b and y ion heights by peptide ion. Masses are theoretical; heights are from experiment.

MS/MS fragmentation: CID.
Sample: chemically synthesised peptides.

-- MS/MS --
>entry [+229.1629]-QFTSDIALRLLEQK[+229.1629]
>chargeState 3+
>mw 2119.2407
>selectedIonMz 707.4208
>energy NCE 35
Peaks
- (358.229, 7) b1
- (376.276, 6) y1
- (504.334, 15) y2
- (505.297, 7) b2
- (508.327, 1) y6++
- (600.387, 3) y8++
- (606.345, 3) b3
- (631.359, 8) b9++
- (633.377, 8) y3
- (656.929, 100) y9++
- (687.901, 3) b10++
- (693.377, 8) b4
- (744.443, 3) b11++
- (746.461, 7) y4
- (757.959, 4) y11++
- (808.404, 64) b5
- (859.545, 9) y5
- (872.993, 6) b13++
- (882.017, 30) y13++
- (921.488, 4) b6
- (992.525, 5) b7
- (1105.609, 2) b8

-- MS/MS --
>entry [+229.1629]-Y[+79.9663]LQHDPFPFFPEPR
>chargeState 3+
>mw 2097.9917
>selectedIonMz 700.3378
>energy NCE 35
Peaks
- (272.172, 12) y2
- (426.204, 8) b4++
- (445.232, 7) y7++
- (473.200, 2) b1
- (483.718, 100) b5++
- (498.267, 7) y4
- (518.766, 2) y8++
- (532.244, 7) b6++
- (567.293, 6) y9++
- (586.284, 3) b2
- (605.778, 39) b7++
- (624.806, 3) y10++
- (645.336, 7) y5
- (654.305, 4) b8++
- (714.343, 12) b3
- (727.839, 6) b9++
- (792.404, 3) y6
- (801.373, 11) b10++
- (851.401, 5) b4
- (889.457, 42) y7
- (914.421, 38) b12++
- (966.428, 19) b5
- (1036.525, 2) y8
- (1133.578, 31) y9
- (1210.550, 3) b7
- (1248.605, 3) y10

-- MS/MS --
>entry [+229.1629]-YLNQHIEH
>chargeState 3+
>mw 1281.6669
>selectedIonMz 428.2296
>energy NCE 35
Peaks
- (156.077, 22) y1
- (268.135, 16) y4++
- (285.119, 6) y2
- (332.164, 2) y5++
- (389.186, 3) y6++
- (393.234, 19) b1
- (398.203, 24) y3
- (443.243, 32) b5++
- (445.728, 2) y7++
- (499.785, 21) b6++
- (506.318, 17) b2
- (535.262, 25) y4
- (564.306, 100) b7++
- (620.361, 22) b3
- (663.321, 1) y5
- (748.419, 21) b4
- (885.478, 1) b5

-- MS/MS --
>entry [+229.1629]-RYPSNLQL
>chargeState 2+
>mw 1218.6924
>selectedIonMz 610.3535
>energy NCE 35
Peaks
- (260.160, 2) y2
- (367.213, 2) b4++
- (386.271, 5) b1
- (424.235, 11) b5++
- (480.777, 18) b6++
- (544.806, 100) b7++
- (549.335, 5) b2
- (574.320, 1) y5
- (671.372, 4) y6
- (733.419, 1) b4
- (834.436, 3) y7
- (847.462, 3) b5
- (960.546, 8) b6

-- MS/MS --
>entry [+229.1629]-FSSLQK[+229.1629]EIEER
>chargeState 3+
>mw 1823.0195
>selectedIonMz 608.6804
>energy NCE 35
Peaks
- (175.119, 3) y1
- (304.162, 25) y2
- (377.239, 2) b1
- (464.271, 2) b2
- (516.798, 1) y6++
- (546.288, 7) y4
- (551.303, 2) b3
- (575.355, 5) b6++
- (580.827, 2) y7++
- (637.369, 1) y8++
- (639.877, 32) b7++
- (664.387, 2) b4
- (675.331, 1) y5
- (680.885, 2) y9++
- (696.419, 17) b8++
- (724.401, 9) y10++
- (760.940, 100) b9++
- (792.445, 1) b5
- (825.461, 37) b10++

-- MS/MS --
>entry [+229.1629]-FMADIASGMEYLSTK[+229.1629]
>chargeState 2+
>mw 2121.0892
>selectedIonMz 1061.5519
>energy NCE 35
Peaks
- (376.276, 8) y1
- (377.239, 13) b1
- (477.323, 10) y2
- (508.279, 12) b2
- (550.797, 2) y7++
- (564.355, 20) y3
- (579.316, 10) b3
- (622.823, 2) y9++
- (677.440, 11) y4
- (694.343, 100) b4
- (807.427, 32) b5
- (840.503, 22) y5
- (878.464, 31) b6
- (965.496, 17) b7
- (969.545, 11) y6
- (1022.518, 9) b8
- (1100.586, 8) y7
- (1153.558, 10) b9
- (1157.607, 22) y8
- (1244.639, 34) y9
- (1282.601, 16) b10
- (1315.677, 35) y10
- (1428.761, 49) y11
- (1445.664, 10) b11
- (1543.787, 8) y12
- (1558.748, 11) b12
- (1614.825, 10) y13
- (1645.780, 3) b13
- (1745.865, 8) y14
- (1746.828, 6) b14

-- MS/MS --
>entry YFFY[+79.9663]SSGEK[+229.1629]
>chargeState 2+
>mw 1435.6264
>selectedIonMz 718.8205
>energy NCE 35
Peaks
- (311.139, 18) b2
- (376.276, 45) y1
- (458.207, 11) b3
- (490.220, 2) y6++
- (505.318, 18) y2
- (562.340, 41) y3
- (563.755, 100) y7++
- (637.289, 19) y8++
- (649.372, 45) y4
- (701.237, 69) b4
- (736.404, 81) y5
- (788.269, 6) b5
- (875.301, 9) b6
- (932.323, 5) b7
- (979.434, 49) y6
- (1061.365, 22) b8
- (1126.502, 28) y7

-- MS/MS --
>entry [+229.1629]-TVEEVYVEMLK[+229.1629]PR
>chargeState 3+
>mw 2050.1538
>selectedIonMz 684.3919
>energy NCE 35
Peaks
- (272.172, 21) y2
- (315.218, 4) y3++
- (331.218, 12) b1
- (371.760, 5) y4++
- (430.286, 8) b2
- (437.281, 66) y5++
- (501.802, 16) y6++
- (551.336, 24) y7++
- (559.329, 28) b3
- (629.430, 29) y3
- (632.868, 25) y8++
- (688.371, 21) b4
- (742.514, 25) y4
- (746.923, 25) y10++
- (787.440, 78) b5
- (811.445, 20) y11++
- (860.979, 39) y12++
- (873.554, 30) y5
- (890.502, 100) b11++
- (939.028, 25) b12++
- (950.503, 59) b6
- (1002.597, 38) y6
- (1049.572, 12) b7
- (1101.665, 21) y7
- (1178.614, 34) b8
- (1264.729, 14) y8
- (1309.655, 5) b9
- (1363.797, 1) y9
- (1422.739, 5) b10
- (1492.839, 1) y10

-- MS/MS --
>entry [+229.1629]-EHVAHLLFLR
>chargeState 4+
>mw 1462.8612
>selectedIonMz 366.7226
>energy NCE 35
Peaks
- (175.119, 3) y1
- (218.139, 2) y3++
- (248.639, 10) b2++
- (268.484, 4) b5+++
- (274.681, 5) y4++
- (288.203, 10) y2
- (298.174, 2) b3++
- (306.178, 8) b6+++
- (323.540, 2) y8+++
- (331.223, 7) y5++
- (333.692, 2) b4++
- (343.873, 13) b7+++
- (359.213, 4) b1
- (392.896, 2) b8+++
- (399.753, 5) y6++
- (402.222, 95) b5++
- (435.271, 100) y3
- (458.764, 92) b6++
- (484.806, 16) y8++
- (496.272, 7) b2
- (515.306, 8) b7++
- (548.355, 17) y4
- (588.840, 2) b8++
- (595.340, 2) b3
- (661.440, 3) y5
- (666.377, 8) b4

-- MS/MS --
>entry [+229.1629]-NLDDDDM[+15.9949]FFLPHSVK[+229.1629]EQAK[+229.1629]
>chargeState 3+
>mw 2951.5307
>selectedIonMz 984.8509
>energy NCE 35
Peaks
- (344.213, 7) b1
- (376.276, 20) y1
- (457.297, 7) b2
- (572.324, 40) b3
- (575.371, 13) y3
- (624.390, 20) y7++
- (687.351, 47) b4
- (692.919, 7) y8++
- (704.414, 13) y4
- (741.446, 100) y9++
- (797.988, 33) y10++
- (802.378, 40) b5
- (871.522, 20) y11++
- (896.906, 13) b13++
- (917.405, 53) b6
- (945.056, 27) y12++
- (1018.574, 47) y13++
- (1061.672, 20) y5
- (1064.440, 13) b7
- (1076.087, 33) y14++
- (1125.069, 13) b15++
- (1133.601, 40) y15++
- (1160.740, 27) y6
- (1189.591, 13) b16++
- (1191.114, 27) y16++
- (1211.509, 13) b8
- (1247.772, 20) y7
- (1248.628, 20) y17++
- (1253.620, 7) b17++
- (1289.138, 20) b18++
- (1358.577, 20) b9
- (1384.831, 7) y8
- (1471.661, 33) b10
- (1481.884, 40) y9
- (1594.968, 7) y10

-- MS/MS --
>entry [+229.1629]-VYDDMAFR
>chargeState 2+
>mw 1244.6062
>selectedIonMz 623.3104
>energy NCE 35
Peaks
- (175.119, 1) y1
- (322.187, 4) y2
- (329.239, 12) b1
- (377.663, 2) y6++
- (393.224, 2) y3
- (492.302, 5) b2
- (524.265, 100) y4
- (607.329, 57) b3
- (639.292, 48) y5
- (722.356, 95) b4
- (754.319, 4) y6
- (853.396, 10) b5
- (917.382, 26) y7
- (924.433, 28) b6
- (1071.502, 14) b7